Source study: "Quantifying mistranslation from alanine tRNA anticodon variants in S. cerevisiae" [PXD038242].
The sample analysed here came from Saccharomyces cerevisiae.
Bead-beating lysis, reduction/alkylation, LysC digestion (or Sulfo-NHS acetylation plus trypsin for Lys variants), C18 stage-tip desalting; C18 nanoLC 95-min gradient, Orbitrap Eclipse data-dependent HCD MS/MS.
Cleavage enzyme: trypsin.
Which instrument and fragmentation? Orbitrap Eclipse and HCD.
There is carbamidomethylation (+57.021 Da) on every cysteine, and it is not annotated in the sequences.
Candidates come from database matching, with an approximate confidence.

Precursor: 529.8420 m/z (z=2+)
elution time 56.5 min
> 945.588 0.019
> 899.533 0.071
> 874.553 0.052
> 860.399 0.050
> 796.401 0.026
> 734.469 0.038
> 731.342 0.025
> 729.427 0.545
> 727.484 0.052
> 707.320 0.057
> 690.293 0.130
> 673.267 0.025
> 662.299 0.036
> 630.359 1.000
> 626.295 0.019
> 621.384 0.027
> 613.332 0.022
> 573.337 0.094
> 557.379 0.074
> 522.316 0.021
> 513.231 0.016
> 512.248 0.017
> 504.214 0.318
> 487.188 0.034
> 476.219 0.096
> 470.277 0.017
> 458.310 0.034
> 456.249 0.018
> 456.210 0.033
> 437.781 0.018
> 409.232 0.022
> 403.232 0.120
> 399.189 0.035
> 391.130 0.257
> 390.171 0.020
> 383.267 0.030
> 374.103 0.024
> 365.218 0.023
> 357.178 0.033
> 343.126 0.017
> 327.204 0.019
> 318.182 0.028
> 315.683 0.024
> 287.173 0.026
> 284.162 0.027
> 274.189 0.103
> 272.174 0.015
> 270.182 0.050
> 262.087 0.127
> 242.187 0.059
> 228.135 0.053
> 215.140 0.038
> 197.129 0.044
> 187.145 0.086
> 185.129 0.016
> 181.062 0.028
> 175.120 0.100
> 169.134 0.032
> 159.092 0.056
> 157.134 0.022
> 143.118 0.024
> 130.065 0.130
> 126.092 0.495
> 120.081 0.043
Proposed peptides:
  LAFK[Acetyl]VIK[Acetyl]R: 40%
Peaks accounted for:
- imm(F), 120.081
- imm(K(ac)-NH3), 126.092
- imm(K(ac)), 143.118
- a2, 157.134
- y1, 175.120
- b2, 185.129
- y6++, 437.781
- y3, 458.310
- y4, 557.379
- y5, 727.484
- y6, 874.553
- y7, 945.588